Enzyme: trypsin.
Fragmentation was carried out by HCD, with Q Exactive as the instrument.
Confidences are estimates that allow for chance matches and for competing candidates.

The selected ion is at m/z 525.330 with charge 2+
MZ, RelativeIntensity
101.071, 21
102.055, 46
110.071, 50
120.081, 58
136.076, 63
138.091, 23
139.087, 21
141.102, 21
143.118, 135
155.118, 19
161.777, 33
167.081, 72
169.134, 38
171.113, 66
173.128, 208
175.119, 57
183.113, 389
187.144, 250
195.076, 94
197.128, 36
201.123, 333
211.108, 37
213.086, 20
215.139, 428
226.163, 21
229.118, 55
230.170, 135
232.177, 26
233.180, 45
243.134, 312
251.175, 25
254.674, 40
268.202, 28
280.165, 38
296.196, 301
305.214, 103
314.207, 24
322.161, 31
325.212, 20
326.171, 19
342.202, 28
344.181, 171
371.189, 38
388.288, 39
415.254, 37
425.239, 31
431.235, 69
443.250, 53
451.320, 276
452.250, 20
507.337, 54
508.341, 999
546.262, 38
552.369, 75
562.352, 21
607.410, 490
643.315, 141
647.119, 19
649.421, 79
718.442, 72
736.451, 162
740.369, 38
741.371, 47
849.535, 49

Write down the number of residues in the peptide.
The peptide has 7 residues.

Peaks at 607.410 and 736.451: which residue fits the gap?
With a residue mass of 129.043, glutamate (E) matches the gap of 129.041.

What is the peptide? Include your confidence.
VTLEVGK[+304.2071] (firm)

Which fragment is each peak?
102.055 Imm-E
173.128 a2
183.113 b2-H2O
187.144 int(TL-CO)
197.128 int(TL-H2O)
201.123 b2
211.108 int(EV-H2O)
215.139 int(TL)
229.118 int(EV)
243.134 int(LE)
296.196 b3-H2O
305.214 tag ion
314.207 b3
326.171 int(TLE-H2O)
342.202 int(LEV)
344.181 int(TLE)
415.254 a4
425.239 b4-H2O
443.250 b4
451.320 y1
508.341 y2
607.410 y3
718.442 y4-H2O
736.451 y4
849.535 y5